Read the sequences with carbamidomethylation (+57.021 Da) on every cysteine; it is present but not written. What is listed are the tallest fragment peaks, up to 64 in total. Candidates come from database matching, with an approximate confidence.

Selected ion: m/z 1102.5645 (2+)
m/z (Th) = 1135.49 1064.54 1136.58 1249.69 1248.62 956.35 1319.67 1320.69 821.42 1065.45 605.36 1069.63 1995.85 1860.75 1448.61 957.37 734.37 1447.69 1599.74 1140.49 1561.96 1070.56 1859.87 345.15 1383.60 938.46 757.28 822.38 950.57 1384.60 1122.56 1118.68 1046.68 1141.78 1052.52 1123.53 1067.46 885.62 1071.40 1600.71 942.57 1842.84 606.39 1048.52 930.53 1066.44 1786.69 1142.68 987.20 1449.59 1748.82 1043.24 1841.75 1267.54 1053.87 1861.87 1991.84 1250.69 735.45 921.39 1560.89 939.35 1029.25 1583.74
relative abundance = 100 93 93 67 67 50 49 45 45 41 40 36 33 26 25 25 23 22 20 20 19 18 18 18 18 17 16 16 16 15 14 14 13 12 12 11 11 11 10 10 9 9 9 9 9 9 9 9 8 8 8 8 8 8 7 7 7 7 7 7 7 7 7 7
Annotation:
- y3, 345.15
- y5, 605.36
- y5 13C, 606.39
- y6, 734.37
- y6 13C, 735.45
- b7, 757.28
- y7, 821.42
- y7 13C, 822.38
- b9-H2O, 938.46
- y8, 950.57
- b9, 956.35
- b9 13C, 957.37
- b10-NH3, 1052.52
- y9, 1064.54
- y9 13C, 1065.45
- b10, 1069.63
- b10 13C, 1070.56
- b11-H2O, 1122.56
- y10, 1135.49
- b11, 1140.49
- y11, 1248.62
- y12, 1319.67
- y12 13C, 1320.69
- b13, 1383.60
- b13 13C, 1384.60
- y13, 1447.69
- y14, 1560.89
- b15, 1599.74
- b15 13C, 1600.71
- b17-H2O, 1841.75
- b17, 1859.87
Rank 1: DVTAEQLQALANESEFLGLR, probability 99%
Elemental formula: C95H154N26O34
Calculated monoisotopic mass: 2203.1121 Da
Precursor error: +1.1 ppm
Explained intensity: 64%
Bonds covered: 11 of 19
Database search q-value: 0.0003
From protein: Flagellar attachment zone protein 1 conserved domain-containing protein (C4B63_24g197, A0A2V2VFP9)
Residues: 547-566
Observed mass: 2203.114 Da
Order not shown by the fragments: D1-Q6, F16-L17, G18-R20

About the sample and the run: In terms of species, the sample is from Trypanosoma cruzi Dm28c. The study looks for protein interactors of the mRNA export factors TcSub2 and TceIF4AIII in Trypanosoma cruzi, to find new parts of the trypanosome mRNA maturation and export machinery. Each bait purification is paired with a wild-type control purification. Experimental condition: strain: Dm28c; treatment: pull-down bait TcSub2. Enzyme used for proteolysis: trypsin. Mass spectrometer used: LTQ Orbitrap XL ETD. Expect fragment mass errors of up to 0.5 m/z.